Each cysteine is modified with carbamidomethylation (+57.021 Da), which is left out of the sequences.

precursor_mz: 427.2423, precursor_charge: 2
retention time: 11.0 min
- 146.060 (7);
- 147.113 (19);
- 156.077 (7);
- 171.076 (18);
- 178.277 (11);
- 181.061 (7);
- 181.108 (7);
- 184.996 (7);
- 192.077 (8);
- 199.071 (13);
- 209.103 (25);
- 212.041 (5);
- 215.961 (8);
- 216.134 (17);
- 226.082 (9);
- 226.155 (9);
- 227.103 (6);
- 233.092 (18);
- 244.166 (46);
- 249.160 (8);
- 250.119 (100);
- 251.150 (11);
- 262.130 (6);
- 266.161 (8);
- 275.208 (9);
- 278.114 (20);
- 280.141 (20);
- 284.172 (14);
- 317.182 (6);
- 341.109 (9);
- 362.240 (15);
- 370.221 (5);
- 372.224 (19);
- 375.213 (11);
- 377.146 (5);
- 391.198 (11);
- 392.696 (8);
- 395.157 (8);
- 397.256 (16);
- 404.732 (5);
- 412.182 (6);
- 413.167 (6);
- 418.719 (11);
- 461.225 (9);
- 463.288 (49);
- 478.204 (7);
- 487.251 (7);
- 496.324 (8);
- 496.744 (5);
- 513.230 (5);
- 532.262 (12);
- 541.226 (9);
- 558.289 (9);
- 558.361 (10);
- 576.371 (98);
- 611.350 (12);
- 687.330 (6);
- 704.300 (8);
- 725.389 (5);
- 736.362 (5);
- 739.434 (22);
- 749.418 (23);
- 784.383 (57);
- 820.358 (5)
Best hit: NYLTSKK
Confidence: 0.99
Elemental formula: C38H64N10O12 | Theoretical neutral mass: 852.4705 Da | Precursor mass error: -0.6 ppm | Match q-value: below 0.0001 | Protein: BRCA1-associated RING domain protein 1 (BARD1, Q99728) | Protein positions: 306-312 | Organism: Homo sapiens | Residues the ladder does not order: none
Peak annotations:
| m/z | ion |
|---|---|
| 147.113 | y1 |
| 250.119 | a2 |
| 275.208 | y2 |
| 278.114 | b2 |
| 317.182 | internal-TSK |
| 362.240 | y3 |
| 370.221 | y6²⁺ |
| 391.198 | b3 |
| 463.288 | y4 |
| 558.361 | y5-H2O |
| 576.371 | y5 |
| 739.434 | y6 |
Probably co-isolated: ENDVLHK, 2+, precursor 427.72. Ions: y2 284.172, y3 397.256, y4 496.324, y5 611.350, y6 725.389

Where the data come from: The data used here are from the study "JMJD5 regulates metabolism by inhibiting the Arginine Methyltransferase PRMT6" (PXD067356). The study covers Homo sapiens and Mus musculus. Experimental condition: genotype: JMJD5 catalytically dead mutant. Proteins were subjected to digestion with trypsin. Instrument: Orbitrap Fusion Lumos; fragmentation: HCD.